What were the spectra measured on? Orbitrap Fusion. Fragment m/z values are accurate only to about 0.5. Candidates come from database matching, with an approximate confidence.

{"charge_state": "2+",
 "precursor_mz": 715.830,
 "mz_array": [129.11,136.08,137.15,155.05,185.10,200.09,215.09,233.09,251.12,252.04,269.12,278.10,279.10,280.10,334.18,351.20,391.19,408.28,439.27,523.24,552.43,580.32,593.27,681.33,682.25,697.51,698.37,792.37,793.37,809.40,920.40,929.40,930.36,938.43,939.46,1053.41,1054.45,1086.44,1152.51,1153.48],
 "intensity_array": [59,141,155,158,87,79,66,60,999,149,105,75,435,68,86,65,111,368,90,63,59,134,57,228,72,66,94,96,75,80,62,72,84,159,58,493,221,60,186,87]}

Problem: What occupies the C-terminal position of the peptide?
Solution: K, lysine.

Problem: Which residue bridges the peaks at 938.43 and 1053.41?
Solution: The separation is 114.98, consistent with aspartate (D) at residue mass 115.03.

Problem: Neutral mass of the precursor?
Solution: Applying (m/z − 1.00728) × 2 yields 1429.645 Da.

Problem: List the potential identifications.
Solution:
1. DYVDEQTGDGPVK(+8.01)	99%

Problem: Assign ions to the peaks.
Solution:
mz,ion
136.08,imm(Y)
137.15,y1-H2O
155.05,y1
251.12,a2
279.10,b2
334.18,y3-NH3
351.20,y3
391.19,y4-NH3
408.28,y4
523.24,y5
580.32,y6
681.33,y7
682.25,y7+i
792.37,y8-NH3
809.40,y8
920.40,y9-H2O
938.43,y9
939.46,y9+i
1053.41,y10
1054.45,y10+i
1152.51,y11
1153.48,y11+i